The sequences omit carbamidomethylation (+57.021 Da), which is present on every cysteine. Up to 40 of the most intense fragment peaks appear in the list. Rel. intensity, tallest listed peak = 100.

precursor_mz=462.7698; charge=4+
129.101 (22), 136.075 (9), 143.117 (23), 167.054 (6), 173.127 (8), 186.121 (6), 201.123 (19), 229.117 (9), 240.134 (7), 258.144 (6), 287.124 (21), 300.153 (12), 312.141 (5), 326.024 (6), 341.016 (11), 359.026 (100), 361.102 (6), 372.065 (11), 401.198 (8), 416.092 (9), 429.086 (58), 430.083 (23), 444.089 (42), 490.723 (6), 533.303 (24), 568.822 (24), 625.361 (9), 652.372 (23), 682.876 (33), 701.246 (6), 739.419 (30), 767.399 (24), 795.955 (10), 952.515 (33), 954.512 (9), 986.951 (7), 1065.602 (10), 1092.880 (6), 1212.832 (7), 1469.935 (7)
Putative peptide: LSGLLDLALGKDYVRSK
ID confidence: 99%
Modifications: none
Formula: C83H142N22O25
Theoretical neutral mass: 1847.0516 Da
Mass error: -0.8 ppm
Intensity explained: 44%
Backbone bonds with an ion: 10 of 16
Neutral mass: 1847.050 Da
Ions assigned: 129.101 [y1-H2O]; 136.075 [immonium Y]; 173.127 [a2]; 201.123 [b2]; 240.134 [b3-H2O]; 258.144 [b3]; 300.153 [internal-DLA]; 533.303 [y9²⁺]; 568.822 [y10²⁺]; 625.361 [y11²⁺]; 652.372 [y5]; 682.876 [y12²⁺]; 739.419 [y13²⁺]; 767.399 [y6]; 795.955 [y14²⁺]; 952.515 [y8]; 1065.602 [y9]

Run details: Taxonomy: Homo sapiens. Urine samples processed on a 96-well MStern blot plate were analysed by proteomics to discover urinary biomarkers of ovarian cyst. Cleaved with trypsin. Dissociation method: HCD.